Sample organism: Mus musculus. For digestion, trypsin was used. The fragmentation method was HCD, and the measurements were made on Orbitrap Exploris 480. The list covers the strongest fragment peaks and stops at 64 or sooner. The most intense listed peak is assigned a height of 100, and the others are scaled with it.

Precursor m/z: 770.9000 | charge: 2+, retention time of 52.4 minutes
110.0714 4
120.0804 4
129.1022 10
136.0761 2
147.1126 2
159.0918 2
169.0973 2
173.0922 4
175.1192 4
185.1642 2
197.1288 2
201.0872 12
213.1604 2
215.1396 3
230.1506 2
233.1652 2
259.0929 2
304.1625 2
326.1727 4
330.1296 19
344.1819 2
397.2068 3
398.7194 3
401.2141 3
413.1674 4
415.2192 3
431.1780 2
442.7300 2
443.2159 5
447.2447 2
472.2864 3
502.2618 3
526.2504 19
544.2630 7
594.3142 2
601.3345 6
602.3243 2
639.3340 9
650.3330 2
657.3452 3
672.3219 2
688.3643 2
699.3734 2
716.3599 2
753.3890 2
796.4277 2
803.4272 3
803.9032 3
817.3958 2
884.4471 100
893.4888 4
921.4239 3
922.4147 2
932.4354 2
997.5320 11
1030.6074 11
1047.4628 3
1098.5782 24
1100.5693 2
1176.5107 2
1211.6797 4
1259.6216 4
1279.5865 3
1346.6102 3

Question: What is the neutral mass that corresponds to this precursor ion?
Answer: In daltons, 1539.785, from (m/z − 1.00728) × 2.

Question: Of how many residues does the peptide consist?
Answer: Residues: 14.

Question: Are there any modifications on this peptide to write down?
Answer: No, there is none to report.

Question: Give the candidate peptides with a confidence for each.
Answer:
1) AEEITIPADVTPER 0.99

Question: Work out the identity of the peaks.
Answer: {"internal-PA": 169.0973, "a2+": 173.0922, "y1+": 175.1192, "internal-IT-H2O": 197.1288, "b2+": 201.0872, "internal-IT": 215.1396, "internal-EE": 259.0929, "y2+": 304.1625, "internal-EIT-H2O": 326.1727, "b3+": 330.1296, "internal-EIT": 344.1819, "internal-IPAD": 397.2068, "y3+": 401.2141, "a4+": 415.2192, "y8++": 442.7300, "b4+": 443.2159, "y4+": 502.2618, "b5-H2O+": 526.2504, "b5+": 544.2630, "y5+": 601.3345, "b6-H2O+": 639.3340, "b6+": 657.3452, "y6+": 716.3599, "y8+": 884.4471, "y9+": 997.5320, "y10+": 1098.5782}

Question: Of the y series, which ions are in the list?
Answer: y1, y2, y3, y4, y5, y6, y8, y9 and y10.

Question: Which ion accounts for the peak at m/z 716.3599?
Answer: What appears at m/z 716.3599 is y6+, namely the last 6 residues (DVTPER), charge 1+.

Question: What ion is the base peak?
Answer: It is y8+ at m/z 884.4471: the last 8 residues (PADVTPER), charge 1+.